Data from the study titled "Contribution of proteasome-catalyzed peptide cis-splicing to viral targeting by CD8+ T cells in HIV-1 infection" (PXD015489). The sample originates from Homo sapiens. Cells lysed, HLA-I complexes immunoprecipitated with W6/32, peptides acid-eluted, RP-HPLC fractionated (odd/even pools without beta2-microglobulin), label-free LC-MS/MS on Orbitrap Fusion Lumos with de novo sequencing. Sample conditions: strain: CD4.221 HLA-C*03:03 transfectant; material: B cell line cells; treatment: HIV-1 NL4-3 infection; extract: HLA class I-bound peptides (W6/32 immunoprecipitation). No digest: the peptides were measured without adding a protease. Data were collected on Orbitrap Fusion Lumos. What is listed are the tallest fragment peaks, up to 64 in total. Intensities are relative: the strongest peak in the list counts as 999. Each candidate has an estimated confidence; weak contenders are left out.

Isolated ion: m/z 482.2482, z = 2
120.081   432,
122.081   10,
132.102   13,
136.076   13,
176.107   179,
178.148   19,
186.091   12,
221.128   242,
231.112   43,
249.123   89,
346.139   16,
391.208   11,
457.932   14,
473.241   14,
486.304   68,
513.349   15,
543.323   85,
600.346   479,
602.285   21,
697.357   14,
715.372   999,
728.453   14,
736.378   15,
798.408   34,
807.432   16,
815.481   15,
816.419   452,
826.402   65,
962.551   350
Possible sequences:
  FTDGGPRTL (prob. 0.99)
Modifications: none
Elemental formula: C42H66N12O14
Monoisotopic mass: 962.4821 Da
Share of listed intensity explained: 80%
Cleavages seen: 6 of 8
Protein: Protein HEG homolog 1 (HEG1, Q9ULI3)
Protein positions: 335-343
Species: Homo sapiens
Neutral mass: 962.482 Da
Order not shown by the fragments: P6-T8
Labelled peaks: y7 = 715.372 | y6 = 600.346 | y8 = 816.419 | imm(F) = 120.081 | a2 = 221.128 | b2 = 249.123 | y5 = 543.323 | y4 = 486.304 | b2-H2O = 231.112 | y8-H2O = 798.408 | b3-H2O = 346.139 | y7-H2O = 697.357 | parent-H2O++ = 473.241 | y1 = 132.102